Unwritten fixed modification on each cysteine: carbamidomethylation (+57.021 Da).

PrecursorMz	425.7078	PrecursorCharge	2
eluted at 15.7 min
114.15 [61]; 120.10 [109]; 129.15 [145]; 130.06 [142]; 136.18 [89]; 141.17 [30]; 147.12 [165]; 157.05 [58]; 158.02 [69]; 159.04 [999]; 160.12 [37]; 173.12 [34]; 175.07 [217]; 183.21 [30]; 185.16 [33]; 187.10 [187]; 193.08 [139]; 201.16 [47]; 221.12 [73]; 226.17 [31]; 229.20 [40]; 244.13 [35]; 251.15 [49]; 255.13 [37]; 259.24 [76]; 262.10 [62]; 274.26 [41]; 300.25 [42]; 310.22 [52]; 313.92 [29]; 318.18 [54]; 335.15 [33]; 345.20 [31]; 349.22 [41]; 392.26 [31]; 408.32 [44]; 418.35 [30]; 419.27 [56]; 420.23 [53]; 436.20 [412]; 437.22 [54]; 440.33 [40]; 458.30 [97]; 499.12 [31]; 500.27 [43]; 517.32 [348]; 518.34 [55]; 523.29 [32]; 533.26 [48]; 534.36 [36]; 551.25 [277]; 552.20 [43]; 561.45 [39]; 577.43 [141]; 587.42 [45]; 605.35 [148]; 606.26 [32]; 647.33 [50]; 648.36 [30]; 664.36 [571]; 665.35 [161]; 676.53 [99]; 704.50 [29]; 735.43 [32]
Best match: SVLDTCR
Est. probability: 99%
Not ruled out: -
Elemental formula: C33H59N11O13S
Intensity explained: 49%
Bonds covered: 5 of 6
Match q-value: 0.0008
Stretches of unproven order: S1-V2
Peak identities: 175.07 is y1 +R; 335.15 is y2 +C; 436.20 is y3 +T; 551.25 is y4 +D; 664.36 is y5 +L; 187.10 is b2 +SV; 300.25 is b3 +L; 318.18 is y2-NH3; 533.26 is y4-H2O; 647.33 is y5-NH3; 159.04 is a2; 437.22 is y3 isotope; 552.20 is y4 isotope; 665.35 is y5 isotope

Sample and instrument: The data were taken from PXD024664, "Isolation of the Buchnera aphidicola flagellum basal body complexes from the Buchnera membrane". Biological source: Buchnera aphidicola str. APS (Acyrthosiphon pisum). Conditions of this sample: strain: APS (symbiont of Acyrthosiphon pisum); material: Buchnera cells isolated from pea aphids; host: Acyrthosiphon pisum line LSR1, 4th instar. Proteins were subjected to digestion with trypsin. The mass spectrometer used for acquisition was Orbitrap Fusion. Fragment m/z values are accurate only to about 0.5.